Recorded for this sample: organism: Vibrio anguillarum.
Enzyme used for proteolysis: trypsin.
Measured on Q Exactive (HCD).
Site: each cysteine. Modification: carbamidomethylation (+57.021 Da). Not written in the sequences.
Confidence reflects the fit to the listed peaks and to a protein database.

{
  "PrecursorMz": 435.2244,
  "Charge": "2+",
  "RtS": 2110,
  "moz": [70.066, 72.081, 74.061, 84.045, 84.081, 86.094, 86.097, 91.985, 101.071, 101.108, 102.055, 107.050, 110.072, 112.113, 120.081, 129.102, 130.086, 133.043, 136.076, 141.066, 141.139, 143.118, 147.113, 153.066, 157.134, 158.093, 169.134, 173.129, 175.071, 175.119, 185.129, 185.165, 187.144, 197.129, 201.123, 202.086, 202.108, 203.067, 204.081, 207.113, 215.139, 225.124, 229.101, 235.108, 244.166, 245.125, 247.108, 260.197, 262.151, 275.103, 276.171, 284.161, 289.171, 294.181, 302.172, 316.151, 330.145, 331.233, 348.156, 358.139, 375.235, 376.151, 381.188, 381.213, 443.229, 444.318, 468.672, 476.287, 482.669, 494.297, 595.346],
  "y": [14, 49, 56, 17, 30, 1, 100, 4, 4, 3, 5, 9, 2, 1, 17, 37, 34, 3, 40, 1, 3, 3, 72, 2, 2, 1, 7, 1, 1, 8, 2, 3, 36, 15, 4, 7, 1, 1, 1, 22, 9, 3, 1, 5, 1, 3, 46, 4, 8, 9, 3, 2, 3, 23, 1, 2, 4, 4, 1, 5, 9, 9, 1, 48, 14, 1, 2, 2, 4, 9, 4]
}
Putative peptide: [-17.0265]-QYTLSFK (95%)
Molecular formula: C42H60N8O12 | Matched intensity: 77% | Bonds covered: 5 of 6 | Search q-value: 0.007 | Measured neutral mass: 868.434 Da | Order not fixed by the main ion series: Q1-Y2
Annotation:
86.10,imm L/I
147.11,y(1)
74.06,imm T
381.21,y(3)
247.11,a(2)
136.08,imm Y
129.10,y(1)-H2O
187.14,int(TL-CO)
130.09,y(1)-NH3
84.08,imm K-NH3
294.18,y(2)
207.11,int(SF-CO)
84.05,a(1)
120.08,imm F
197.13,int(TL-H2O)
376.15,b(3)
215.14,int(TL)
494.30,y(4)
275.10,b(2)
235.11,int(SF)
358.14,b(3)-H2O
201.12,int(LS)
595.35,y(5)
101.07,imm Q
101.11,imm K
276.17,y(2)-H2O
289.17,y(5)-H2O²⁺
284.16,int(TLS-H2O)
476.29,y(4)-H2O
173.13,int(LS-CO)
302.17,int(TLS)
348.16,a(3)